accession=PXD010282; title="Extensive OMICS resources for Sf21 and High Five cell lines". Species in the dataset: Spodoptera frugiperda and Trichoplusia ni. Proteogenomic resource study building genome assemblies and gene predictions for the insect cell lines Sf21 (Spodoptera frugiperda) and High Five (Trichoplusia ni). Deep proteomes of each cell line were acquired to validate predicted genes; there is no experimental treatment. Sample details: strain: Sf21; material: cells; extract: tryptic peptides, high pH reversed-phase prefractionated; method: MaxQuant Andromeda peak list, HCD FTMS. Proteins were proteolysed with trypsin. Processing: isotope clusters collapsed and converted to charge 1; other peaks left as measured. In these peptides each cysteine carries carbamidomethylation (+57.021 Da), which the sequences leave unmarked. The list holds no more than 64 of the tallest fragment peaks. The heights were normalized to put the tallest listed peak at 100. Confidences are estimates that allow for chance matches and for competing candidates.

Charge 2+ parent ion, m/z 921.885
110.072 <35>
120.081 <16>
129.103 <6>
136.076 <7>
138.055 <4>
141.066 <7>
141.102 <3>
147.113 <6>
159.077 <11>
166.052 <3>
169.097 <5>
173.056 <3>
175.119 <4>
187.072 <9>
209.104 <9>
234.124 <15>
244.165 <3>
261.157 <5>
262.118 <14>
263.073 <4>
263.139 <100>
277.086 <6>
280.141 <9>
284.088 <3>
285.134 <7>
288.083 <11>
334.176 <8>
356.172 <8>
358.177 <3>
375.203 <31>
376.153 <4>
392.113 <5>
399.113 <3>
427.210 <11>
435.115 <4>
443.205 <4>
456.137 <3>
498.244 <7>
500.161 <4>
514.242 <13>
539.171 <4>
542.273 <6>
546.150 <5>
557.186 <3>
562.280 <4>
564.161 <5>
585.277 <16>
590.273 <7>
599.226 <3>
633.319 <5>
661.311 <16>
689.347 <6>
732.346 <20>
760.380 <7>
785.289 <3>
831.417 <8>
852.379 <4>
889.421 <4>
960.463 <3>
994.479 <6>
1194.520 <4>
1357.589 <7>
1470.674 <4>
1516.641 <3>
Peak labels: 263.139 y2 +PF; 334.176 y3 +A; 542.273 y5 +HA; 689.347 y6 +F; 760.380 y7 +A; 994.479 y9 +FS; 187.072 b2 +GE; 284.088 b3-H2O; 456.137 b5-H2O; 557.186 b6-CH4SO; 1516.641 b15-CH4SO; 159.077 a2; 280.141 int HAA; 288.083 int DGD; 356.172 int AFH; 376.153 int M(ox)EV; 392.113 int DM(ox)E; 427.210 int AFHA; 443.205 int SAFH; 110.072 H immonium; 120.081 F immonium
Possible identities:
  GEDGDM(ox)EVFSAFHAAPF (prob. 90%)
Elemental formula: C82H111N19O28S; Calculated monoisotopic mass: 1841.7567 Da; Share of listed intensity explained: 47%; Backbone bonds with an ion: 7 of 16; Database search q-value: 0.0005; Specificity: one end was not made by the enzyme; Order taken from the database: G1-E2, D3-V8, F9-S10, H13-A14, P16-F17